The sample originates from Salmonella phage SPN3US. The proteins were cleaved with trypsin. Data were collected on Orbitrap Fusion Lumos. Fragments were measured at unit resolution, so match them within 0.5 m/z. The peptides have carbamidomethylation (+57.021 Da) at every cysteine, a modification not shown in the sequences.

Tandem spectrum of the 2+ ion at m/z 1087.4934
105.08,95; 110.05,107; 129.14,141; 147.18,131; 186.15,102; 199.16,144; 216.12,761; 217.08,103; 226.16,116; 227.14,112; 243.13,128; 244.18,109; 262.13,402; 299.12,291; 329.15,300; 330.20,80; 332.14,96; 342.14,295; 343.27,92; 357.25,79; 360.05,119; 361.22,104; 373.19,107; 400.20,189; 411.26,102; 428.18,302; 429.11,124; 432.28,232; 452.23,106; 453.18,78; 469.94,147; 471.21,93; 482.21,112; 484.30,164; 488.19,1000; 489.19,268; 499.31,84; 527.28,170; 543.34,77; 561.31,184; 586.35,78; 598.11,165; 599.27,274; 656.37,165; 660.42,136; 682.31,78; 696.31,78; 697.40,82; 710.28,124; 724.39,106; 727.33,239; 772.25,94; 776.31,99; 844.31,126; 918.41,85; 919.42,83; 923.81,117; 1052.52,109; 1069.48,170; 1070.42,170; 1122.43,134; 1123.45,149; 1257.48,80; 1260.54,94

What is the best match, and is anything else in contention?
SQLACGNLAHGFAACQPEDK
Posterior probability: 0.99

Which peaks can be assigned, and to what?
488.19 y4, 216.12 b2, 262.13 y2, 329.15 b3, 599.27 b6-H2O or y5-NH3, 489.19 y4 isotope, 400.20 b4, 129.14 y1-H2O, 1122.43 y10, 147.18 y1, 844.31 b8, 1052.52 b10, 373.19 y3-H2O, 110.05 imm H, 776.31 y6, 471.21 y4-NH3, 918.41 y8, 543.34 b5-NH3

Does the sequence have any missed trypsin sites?
The peptide contains none.